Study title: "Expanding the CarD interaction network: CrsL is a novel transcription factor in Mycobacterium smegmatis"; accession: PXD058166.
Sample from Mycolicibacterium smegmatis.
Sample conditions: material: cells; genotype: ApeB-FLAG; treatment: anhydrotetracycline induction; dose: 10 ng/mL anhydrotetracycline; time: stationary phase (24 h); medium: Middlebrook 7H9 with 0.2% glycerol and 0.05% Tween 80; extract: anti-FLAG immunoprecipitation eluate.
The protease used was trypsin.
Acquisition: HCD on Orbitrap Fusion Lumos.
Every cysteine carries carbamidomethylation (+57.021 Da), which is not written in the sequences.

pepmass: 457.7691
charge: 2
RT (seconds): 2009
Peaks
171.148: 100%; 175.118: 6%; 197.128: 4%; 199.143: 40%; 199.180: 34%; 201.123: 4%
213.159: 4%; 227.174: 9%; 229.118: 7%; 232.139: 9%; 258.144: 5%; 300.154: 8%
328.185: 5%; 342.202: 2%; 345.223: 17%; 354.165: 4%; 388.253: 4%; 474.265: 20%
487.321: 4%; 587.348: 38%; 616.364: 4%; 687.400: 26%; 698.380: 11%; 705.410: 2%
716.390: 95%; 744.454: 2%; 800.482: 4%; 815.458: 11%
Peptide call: VVELELGR (prob. 0.99)
Modifications: none
Theoretical neutral mass: 913.5233 Da
Matched intensity: 78%
Bonds covered: 7 of 7
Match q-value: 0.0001
Source protein: Cell division ATP-binding protein FtsE (ftsE, A0QU61)
Ions assigned: 171.15 -> a2, 175.12 -> y1, 199.14 -> b2, 201.12 -> int VE-CO, 229.12 -> int VE, 232.14 -> y2, 300.15 -> int ELG, 328.19 -> b3, 342.20 -> int VEL, 345.22 -> y3, 474.27 -> y4, 587.35 -> y5, 698.38 -> y6-H2O, 716.39 -> y6, 815.46 -> y7